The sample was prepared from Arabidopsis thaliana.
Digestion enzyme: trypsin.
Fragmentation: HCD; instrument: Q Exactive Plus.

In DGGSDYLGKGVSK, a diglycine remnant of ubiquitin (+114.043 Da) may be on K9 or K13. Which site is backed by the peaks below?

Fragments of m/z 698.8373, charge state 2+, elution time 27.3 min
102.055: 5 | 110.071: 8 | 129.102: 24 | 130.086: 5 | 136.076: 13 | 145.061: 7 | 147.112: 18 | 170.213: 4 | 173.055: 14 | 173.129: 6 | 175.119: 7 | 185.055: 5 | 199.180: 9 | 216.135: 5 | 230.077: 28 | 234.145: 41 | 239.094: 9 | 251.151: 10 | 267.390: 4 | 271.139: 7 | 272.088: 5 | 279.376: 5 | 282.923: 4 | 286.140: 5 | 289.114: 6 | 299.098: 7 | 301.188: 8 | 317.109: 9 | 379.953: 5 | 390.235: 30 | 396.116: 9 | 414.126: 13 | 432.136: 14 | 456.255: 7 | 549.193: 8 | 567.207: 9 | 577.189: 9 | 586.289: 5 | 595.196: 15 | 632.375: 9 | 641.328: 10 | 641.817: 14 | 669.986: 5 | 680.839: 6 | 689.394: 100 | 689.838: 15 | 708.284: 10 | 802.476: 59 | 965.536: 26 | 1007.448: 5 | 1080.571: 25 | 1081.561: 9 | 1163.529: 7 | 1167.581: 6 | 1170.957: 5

K9 accounts for y1 at 147.112, y2 at 234.145 and y4 at 390.235, which K13 cannot do. The modified residue is K9: DGGSDYLGK[+114.0429]GVSK.

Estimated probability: 99%
Peaks accounted for: 129.102 y1-H2O, 130.086 y1-NH3, 136.076 imm Y, 145.061 a2, 147.112 y1, 173.055 b2, 216.135 y2-H2O, 230.077 b3, 234.145 y2, 289.114 a4, 299.098 b4-H2O, 317.109 b4, 390.235 y4, 414.126 b5-H2O, 432.136 b5, 456.255 int GK[+114.0429]GV, 567.207 a6, 577.189 b6-H2O, 595.196 b6, 632.375 y5, 641.328 y12++, 689.394 y6, 689.838 precursor-H2O++, 708.284 b7, 802.476 y7, 965.536 y8, 1007.448 b9, 1080.571 y9, 1163.529 b11